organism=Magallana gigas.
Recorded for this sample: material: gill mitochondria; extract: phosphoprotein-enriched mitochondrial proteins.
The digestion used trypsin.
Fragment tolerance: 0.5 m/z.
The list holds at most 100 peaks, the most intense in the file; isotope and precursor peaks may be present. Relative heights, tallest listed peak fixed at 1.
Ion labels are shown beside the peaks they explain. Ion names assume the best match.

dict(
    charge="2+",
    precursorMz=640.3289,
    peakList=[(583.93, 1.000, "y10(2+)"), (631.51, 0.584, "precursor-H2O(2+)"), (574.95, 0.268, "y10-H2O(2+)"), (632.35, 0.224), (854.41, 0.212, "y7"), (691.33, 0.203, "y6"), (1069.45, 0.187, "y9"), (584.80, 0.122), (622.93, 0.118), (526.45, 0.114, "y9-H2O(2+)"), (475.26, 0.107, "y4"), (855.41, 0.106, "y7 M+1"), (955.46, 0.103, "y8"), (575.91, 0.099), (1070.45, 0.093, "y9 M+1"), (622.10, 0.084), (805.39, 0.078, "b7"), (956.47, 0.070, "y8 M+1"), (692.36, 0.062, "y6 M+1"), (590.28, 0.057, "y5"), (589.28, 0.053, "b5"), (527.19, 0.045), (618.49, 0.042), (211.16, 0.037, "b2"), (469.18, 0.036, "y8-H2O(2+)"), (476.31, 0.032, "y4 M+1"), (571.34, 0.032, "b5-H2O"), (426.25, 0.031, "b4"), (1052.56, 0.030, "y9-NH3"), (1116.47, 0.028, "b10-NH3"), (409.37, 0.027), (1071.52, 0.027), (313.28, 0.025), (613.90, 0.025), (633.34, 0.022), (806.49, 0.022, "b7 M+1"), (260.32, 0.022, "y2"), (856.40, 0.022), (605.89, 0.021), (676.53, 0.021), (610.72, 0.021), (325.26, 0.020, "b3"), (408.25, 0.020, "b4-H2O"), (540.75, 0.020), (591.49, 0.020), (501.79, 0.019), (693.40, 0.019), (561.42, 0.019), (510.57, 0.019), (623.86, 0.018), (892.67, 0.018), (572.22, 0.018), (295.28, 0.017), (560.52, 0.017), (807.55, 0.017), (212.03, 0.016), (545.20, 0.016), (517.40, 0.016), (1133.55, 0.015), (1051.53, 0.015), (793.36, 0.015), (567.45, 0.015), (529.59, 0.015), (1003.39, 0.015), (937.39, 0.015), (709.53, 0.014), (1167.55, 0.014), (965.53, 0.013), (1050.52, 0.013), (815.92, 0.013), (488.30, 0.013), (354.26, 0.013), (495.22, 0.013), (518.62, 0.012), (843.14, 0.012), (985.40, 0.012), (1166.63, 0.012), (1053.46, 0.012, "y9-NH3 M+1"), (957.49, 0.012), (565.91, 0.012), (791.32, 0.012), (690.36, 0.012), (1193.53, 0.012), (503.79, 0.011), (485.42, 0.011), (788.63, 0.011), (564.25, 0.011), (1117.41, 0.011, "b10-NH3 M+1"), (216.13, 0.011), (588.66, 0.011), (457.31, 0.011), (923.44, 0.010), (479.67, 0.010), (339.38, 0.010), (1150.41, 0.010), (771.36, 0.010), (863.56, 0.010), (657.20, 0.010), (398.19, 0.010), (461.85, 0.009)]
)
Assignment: LPNTYTDNTLK - 99%
Monoisotopic mass: 1278.6456 Da
Mass error: -1.8 ppm
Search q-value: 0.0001
Measured neutral mass: 1278.643 Da